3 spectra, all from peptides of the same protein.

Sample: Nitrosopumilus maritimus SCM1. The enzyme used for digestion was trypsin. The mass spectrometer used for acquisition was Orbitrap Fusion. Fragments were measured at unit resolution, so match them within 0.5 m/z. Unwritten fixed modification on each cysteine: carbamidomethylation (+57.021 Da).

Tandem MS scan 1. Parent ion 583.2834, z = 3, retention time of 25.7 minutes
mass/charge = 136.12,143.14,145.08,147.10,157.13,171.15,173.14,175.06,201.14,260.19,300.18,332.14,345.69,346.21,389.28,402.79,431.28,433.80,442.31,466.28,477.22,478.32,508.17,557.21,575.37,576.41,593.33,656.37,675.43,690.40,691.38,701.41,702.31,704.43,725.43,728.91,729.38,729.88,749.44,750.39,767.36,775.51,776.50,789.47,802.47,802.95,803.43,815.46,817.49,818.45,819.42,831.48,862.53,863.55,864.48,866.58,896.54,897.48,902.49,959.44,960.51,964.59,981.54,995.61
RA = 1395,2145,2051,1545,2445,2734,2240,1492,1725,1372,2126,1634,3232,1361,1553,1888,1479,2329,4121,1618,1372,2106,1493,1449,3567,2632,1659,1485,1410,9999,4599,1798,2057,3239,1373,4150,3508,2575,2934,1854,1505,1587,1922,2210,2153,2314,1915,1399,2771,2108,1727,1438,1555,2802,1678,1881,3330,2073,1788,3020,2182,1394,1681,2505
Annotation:
mz,ion
147.10,y1 +K
260.19,y2 +L
478.32,y4 +SM
593.33,y5 +D
690.40,y6 +P
345.69,y6++
789.47,y7 +V
902.49,y8 +L
728.91,y13++
802.47,y14++ +F
145.08,b2 +SG
466.28,b5 +FSS
959.44,b9
691.38,y6 isotope
960.51,b9 isotope
Putative peptide: SGFSSNHELVPDSMLK (confidence 99%)

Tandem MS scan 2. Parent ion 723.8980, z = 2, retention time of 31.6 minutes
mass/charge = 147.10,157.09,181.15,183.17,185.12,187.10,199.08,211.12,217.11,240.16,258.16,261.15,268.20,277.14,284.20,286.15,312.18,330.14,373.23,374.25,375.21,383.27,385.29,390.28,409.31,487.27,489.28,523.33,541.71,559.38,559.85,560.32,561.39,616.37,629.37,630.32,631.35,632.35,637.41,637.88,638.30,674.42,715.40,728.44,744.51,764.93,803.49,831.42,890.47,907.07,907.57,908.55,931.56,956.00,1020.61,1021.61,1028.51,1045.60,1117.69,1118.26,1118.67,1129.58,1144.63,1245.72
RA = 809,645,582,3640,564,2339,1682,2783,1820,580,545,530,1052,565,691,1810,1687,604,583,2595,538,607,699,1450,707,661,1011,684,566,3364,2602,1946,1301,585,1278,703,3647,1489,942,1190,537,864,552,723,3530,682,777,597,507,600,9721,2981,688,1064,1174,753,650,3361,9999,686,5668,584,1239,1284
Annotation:
mz,ion
147.10,y1 +K
390.28,y3 +NE
489.28,y4 +V
560.32,y5 +A
631.35,y6 +A
744.51,y7 +I
907.57,y8 +Y
1020.61,y9 +I
1117.69,y10 +P
559.38,y10++
217.11,b2 +ES
330.14,b3 +I
258.16,y2-H2O
373.23,y3-NH3
890.47,y8-NH3
199.08,b2-H2O
312.18,b3-H2O
409.31,b4-H2O
523.33,b5-NH3
632.35,y6 isotope
908.55,y8 isotope
1021.61,y9 isotope
Putative peptide: ESIPIYIAAVNEK (confidence 99%)

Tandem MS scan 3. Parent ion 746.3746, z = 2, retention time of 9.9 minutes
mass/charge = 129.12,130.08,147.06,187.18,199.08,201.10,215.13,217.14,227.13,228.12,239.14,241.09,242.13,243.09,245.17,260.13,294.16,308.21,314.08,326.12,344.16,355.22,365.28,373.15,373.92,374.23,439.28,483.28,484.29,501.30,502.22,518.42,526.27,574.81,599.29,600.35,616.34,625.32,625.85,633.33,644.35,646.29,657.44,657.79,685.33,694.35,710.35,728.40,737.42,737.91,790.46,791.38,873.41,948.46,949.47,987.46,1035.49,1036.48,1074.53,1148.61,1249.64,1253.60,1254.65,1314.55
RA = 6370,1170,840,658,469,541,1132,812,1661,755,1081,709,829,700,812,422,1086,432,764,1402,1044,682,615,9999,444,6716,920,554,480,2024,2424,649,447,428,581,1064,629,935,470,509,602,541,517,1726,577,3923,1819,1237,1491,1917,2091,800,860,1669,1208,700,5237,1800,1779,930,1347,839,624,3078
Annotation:
mz,ion
147.06,y1 +K
790.46,y6
948.46,y8 +GT
1035.49,y9 +S
518.42,y9++
1148.61,y10 +I
574.81,y10++
1249.64,y11 +T
625.32,y11++
344.16,b3 +ELT
129.12,y1-H2O
873.41,y7-H2O
616.34,y11-H2O++
326.12,b3-H2O
439.28,b4-H2O
526.27,b5-H2O
215.13,a2
737.42,precursor-H2O++
791.38,y6 isotope
949.47,y8 isotope
1036.48,y9 isotope
Putative peptide: ELTISGTPEECKK (confidence 99%)

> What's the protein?
Luciferase family protein (Nmar_0842, A9A5M7).

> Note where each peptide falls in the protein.
ESIPIYIAAVNEK (151-163), SGFSSNHELVPDSMLK (256-271), ELTISGTPEECKK (272-284).

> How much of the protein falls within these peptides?
13% coverage, from 42 of 321 residues.